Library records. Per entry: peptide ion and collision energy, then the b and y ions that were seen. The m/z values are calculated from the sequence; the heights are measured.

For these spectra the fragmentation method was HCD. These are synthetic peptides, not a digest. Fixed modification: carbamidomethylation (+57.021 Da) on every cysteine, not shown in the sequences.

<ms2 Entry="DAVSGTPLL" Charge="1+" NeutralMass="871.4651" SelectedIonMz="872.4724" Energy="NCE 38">
<m_z>132.10 187.07 245.19 286.14 342.24 373.17 430.19 443.29 531.24</m_z>
<abundance>3 85 69 39 100 10 4 6 4</abundance>
<ion>"y1" "b2" "y2" "b3" "y3" "b4" "b5" "y4" "b6"</ion>
</ms2>

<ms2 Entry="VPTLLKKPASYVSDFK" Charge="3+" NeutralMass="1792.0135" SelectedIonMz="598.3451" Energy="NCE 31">
<m_z>147.11 197.13 294.18 298.18 409.21 411.26 496.24 507.25 524.34 571.30 595.31 599.86 635.35 649.40 691.89 750.43 780.53 798.95 845.40 847.48 916.44 1013.49 1141.59 1269.68 1382.77</m_z>
<abundance>33 22 100 8 5 4 24 16 3 11 14 8 12 3 26 18 4 50 18 26 9 58 14 2 2</abundance>
<ion>"y1" "b2" "y2" "b3" "y3" "b4" "y4" "y9²⁺" "b5" "y10²⁺" "y5" "b11²⁺" "y11²⁺" "b12²⁺" "y12²⁺" "b14²⁺" "b7" "y14²⁺" "y7" "y15²⁺" "y8" "y9" "y10" "y11" "y12"</ion>
</ms2>

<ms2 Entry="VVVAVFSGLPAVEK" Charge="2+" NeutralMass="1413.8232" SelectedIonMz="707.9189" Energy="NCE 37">
<m_z>147.11 199.14 276.16 298.21 369.25 375.22 543.31 713.42 800.45 947.52</m_z>
<abundance>53 92 13 52 46 18 100 17 23 24</abundance>
<ion>"y1" "b2" "y2" "b3" "b4" "y3" "y5" "y7" "y8" "y9"</ion>
</ms2>

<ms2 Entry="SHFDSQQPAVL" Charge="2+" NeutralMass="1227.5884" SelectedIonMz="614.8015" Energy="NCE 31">
<m_z>132.10 225.10 231.17 351.65 372.17 399.26 415.68 464.20 487.19 499.72 574.23 702.28 830.34 998.43</m_z>
<abundance>5 11 19 10 9 16 29 14 10 6 10 27 100 38</abundance>
<ion>"y1" "b2" "y2" "b6²⁺" "b3" "y4" "b7²⁺" "b8²⁺" "b4" "b9²⁺" "b5" "b6" "b7" "b9"</ion>
</ms2>

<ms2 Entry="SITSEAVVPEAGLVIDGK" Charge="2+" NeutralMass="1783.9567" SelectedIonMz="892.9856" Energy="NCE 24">
<m_z>147.11 201.12 204.13 302.17 319.16 432.25 518.25 531.31 589.28 688.35 701.42 742.40 772.46 787.42 884.47 998.55 1097.62 1196.69 1267.73 1396.77 1483.80</m_z>
<abundance>2 5 2 5 4 4 2 3 12 18 3 1 3 10 6 100 39 18 13 2 2</abundance>
<ion>"y1" "b2" "y2" "b3" "y3" "y4" "b5" "y5" "b6" "b7" "y7" "y15²⁺" "y8" "b8" "b9" "y10" "y11" "y12" "y13" "y14" "y15"</ion>
</ms2>

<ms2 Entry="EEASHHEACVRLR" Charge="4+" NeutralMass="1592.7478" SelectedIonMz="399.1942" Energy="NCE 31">
<m_z>175.12 231.10 288.20 347.52 352.21 387.72 393.21 422.22 445.89 452.25 488.91 520.77 589.30 632.82 903.48</m_z>
<abundance>8 4 2 18 2 18 59 50 65 47 7 100 7 3 2</abundance>
<ion>"y1" "b6³⁺" "y2" "y8³⁺" "y5²⁺" "y6²⁺" "y9³⁺" "y10³⁺" "y11³⁺" "y7²⁺" "y12³⁺" "y8²⁺" "y9²⁺" "y10²⁺" "y7"</ion>
</ms2>

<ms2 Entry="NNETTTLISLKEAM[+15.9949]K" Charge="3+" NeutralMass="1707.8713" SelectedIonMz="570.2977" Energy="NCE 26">
<m_z>147.11 229.09 294.15 358.14 411.72 459.18 468.27 494.23 524.81 575.33 622.32 625.85 676.38 735.41 740.90 781.89 822.44 935.52 1149.65</m_z>
<abundance>13 24 2 12 8 2 8 5 8 28 5 53 100 2 46 1 11 6 2</abundance>
<ion>"y1" "b2" "y2" "b3" "y7²⁺" "b4" "y8²⁺" "y4" "y9²⁺" "y10²⁺" "y5" "y11²⁺" "y12²⁺" "y6" "y13²⁺" "b14²⁺" "y7" "y8" "y10"</ion>
</ms2>

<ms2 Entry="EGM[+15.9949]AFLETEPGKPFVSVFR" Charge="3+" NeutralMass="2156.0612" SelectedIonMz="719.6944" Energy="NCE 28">
<m_z>175.12 187.07 322.19 334.11 405.14 421.26 426.24 490.29 508.29 518.80 552.21 567.33 607.36 631.85 665.30 682.37 746.89 754.42 803.44 851.48 876.97 912.49 986.01 1014.52 1036.59 1133.65 1262.69 1363.74</m_z>
<abundance>3 3 2 16 6 1 13 3 6 1 5 55 5 7 3 30 52 3 100 50 50 37 3 1 3 19 2 2</abundance>
<ion>"y1" "b2" "y2" "b3" "b4" "y3" "y7²⁺" "y8²⁺" "y4" "y9²⁺" "b5" "y10²⁺" "y5" "y11²⁺" "b6" "y12²⁺" "y13²⁺" "y6" "y14²⁺" "y7" "y15²⁺" "y16²⁺" "y17²⁺" "y18²⁺" "y9" "y10" "y11" "y12"</ion>
</ms2>

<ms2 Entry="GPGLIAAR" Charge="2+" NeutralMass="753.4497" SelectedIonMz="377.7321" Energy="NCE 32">
<m_z>155.08 175.12 212.10 215.64 246.16 317.19 325.19 349.22 430.28 543.36 600.38</m_z>
<abundance>32 24 38 1 5 32 6 9 69 19 100</abundance>
<ion>"b2" "y1" "b3" "y4²⁺" "y2" "y3" "b4" "y7²⁺" "y4" "y5" "y6"</ion>
</ms2>

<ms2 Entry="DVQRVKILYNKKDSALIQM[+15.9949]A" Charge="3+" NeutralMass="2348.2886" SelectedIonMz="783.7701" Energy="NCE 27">
<m_z>215.10 237.09 365.15 476.80 499.26 558.33 591.32 598.33 615.35 679.40 726.43 749.39 800.96 839.51 880.00 936.54 993.08 1057.11</m_z>
<abundance>13 100 47 9 9 7 15 16 25 8 45 12 16 19 22 71 91 53</abundance>
<ion>"b2" "y2" "y3" "b8²⁺" "b4" "b9²⁺" "y5" "b5" "b10²⁺" "b11²⁺" "b6" "y7" "b13²⁺" "b7" "b15²⁺" "b16²⁺" "b17²⁺" "b18²⁺"</ion>
</ms2>

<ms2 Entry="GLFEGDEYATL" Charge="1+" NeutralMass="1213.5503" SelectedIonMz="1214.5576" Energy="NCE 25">
<m_z>233.15 304.19 318.18 447.22 467.25 504.25 596.29 619.27 711.32 748.31 768.34 897.38 911.38 982.42 1044.45 1083.46</m_z>
<abundance>5 3 9 12 5 6 7 27 1 58 8 14 83 100 17 60</abundance>
<ion>"y2" "y3" "b3" "b4" "y4" "b5" "y5" "b6" "y6" "b7" "y7" "y8" "b8" "b9" "y9" "b10"</ion>
</ms2>